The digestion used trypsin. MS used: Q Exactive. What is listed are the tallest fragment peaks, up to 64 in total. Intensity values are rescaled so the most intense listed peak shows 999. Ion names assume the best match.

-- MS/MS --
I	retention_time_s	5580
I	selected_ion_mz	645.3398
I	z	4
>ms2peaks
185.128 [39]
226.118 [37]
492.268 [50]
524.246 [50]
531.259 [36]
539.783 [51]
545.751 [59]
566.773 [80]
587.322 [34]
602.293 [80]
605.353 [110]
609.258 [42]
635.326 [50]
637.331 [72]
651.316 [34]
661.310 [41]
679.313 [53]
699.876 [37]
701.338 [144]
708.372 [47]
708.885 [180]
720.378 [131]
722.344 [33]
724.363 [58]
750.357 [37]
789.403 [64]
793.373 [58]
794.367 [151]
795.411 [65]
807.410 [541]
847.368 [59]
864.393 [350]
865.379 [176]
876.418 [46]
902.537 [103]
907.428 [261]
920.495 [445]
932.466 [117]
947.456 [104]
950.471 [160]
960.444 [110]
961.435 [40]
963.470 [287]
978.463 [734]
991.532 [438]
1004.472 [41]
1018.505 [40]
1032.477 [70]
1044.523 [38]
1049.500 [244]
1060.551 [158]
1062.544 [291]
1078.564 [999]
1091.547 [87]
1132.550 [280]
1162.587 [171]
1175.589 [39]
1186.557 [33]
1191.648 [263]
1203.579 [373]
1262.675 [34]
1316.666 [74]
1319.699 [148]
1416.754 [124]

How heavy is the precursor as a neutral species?
2577.330 Da, which is the difference m/z − 1.00728 multiplied by 4.

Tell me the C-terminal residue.
Lysine (K).

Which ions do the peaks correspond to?
492.268: y4, 605.353: y5, 720.378: y6, 807.410: y7, 920.495: y8, 991.532: y9, 1078.564: y10, 539.783: y10^2+, 1191.648: y11, 1262.675: y12, 1319.699: y13, 1416.754: y14, 708.885: y14^2+, 185.128: b2, 1049.500: b11, 1162.587: b12, 1316.666: b14, 789.403: y7-H2O, 1060.551: y10-H2O, 587.322: y11-H2O^2+, 699.876: y14-H2O^2+, 1032.477: b11-NH3, 226.118: internal PGA

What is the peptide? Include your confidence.
ALANAAGHLDDLPGALSALSDLHAHK
Certainty: very strong, 99%
Also possible: none in contention

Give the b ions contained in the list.
b2, b11, b12 and b14.

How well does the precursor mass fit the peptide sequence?
The computed m/z is 645.3398; the error is therefore +0.1 ppm.

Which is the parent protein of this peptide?
Alpha globin 1 (Hba-a1, Q91VB8), residues 66 to 91; the same sequence is also encoded elsewhere (other genes: 5).